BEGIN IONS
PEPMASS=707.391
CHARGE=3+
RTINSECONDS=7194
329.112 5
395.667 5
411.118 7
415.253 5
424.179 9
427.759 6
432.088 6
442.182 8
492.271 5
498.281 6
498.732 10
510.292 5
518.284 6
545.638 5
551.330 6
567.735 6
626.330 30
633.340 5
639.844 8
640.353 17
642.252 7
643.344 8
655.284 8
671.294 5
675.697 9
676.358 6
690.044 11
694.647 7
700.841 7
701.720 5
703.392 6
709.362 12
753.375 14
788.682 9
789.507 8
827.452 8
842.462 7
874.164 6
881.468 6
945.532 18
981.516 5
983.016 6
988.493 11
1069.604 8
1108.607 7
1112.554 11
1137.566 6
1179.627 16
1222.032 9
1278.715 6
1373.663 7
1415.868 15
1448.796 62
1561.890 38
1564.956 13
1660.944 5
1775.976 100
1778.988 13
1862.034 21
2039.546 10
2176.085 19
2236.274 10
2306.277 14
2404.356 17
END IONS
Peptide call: GSSIDVLGIVANLKETGYGVK
Match confidence: 0.90
Other candidates: none close
Modifications: none
Formula: C94H158N24O31
Explained intensity: 36%
Protein's organism: Homo sapiens
Neutral mass: 2119.151 Da
Order not shown by the fragments: G1-I4, G8-I9, N12-L13, E15-K21
Peaks accounted for:
ion	m/z
y17	1775.976
y14	1448.796
y15	1561.890
y11	1179.627
y7	753.375
y12++	639.844
y10	1108.607
b9	842.462
y12	1278.715
y8	881.468
prec-NH3+++	701.720
y16	1660.944

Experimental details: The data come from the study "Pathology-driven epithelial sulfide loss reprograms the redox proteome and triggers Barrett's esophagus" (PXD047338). Sample from Homo sapiens. Experimental condition: material: esophageal biopsy. Digestion was done with trypsin. Acquired on timsTOF Pro 2.